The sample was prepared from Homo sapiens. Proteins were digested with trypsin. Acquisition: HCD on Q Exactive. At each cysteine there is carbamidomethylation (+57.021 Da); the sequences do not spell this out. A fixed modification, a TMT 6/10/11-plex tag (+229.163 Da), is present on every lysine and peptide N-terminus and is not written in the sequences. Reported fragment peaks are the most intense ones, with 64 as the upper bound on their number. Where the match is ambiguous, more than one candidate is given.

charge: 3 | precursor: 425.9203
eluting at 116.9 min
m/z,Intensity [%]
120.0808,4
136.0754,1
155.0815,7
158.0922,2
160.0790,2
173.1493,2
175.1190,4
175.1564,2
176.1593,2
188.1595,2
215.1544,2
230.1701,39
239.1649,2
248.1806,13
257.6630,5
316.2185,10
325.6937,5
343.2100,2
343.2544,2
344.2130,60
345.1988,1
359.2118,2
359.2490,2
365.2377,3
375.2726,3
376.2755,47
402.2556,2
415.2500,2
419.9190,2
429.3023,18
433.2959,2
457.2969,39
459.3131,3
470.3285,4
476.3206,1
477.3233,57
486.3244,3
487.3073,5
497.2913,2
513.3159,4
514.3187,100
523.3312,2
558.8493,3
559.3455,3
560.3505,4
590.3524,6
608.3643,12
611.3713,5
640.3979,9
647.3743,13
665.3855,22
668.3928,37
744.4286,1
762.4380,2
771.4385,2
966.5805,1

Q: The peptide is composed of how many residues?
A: 8 residues.

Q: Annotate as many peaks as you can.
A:
376.2755  y1+
477.3233  y2+
239.1649  y2++
608.3643  y3+
665.3855  y4+
762.4380  y5+
344.2130  b1+
457.2969  b2+
514.3187  b3+
611.3713  b4+
668.3928  b5+
359.2490  y1-NH3+
459.3131  y2-H2O+
590.3524  y3-H2O+
647.3743  y4-H2O+
744.4286  y5-H2O+
497.2913  b3-NH3+
316.2185  a1+
429.3023  a2+
486.3244  a3+
640.3979  a5+
419.9190  precursor-H2O+++
155.0815  int(GP)
230.1701  cleaved tag

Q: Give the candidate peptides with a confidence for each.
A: NLGPGMTK, probability 99%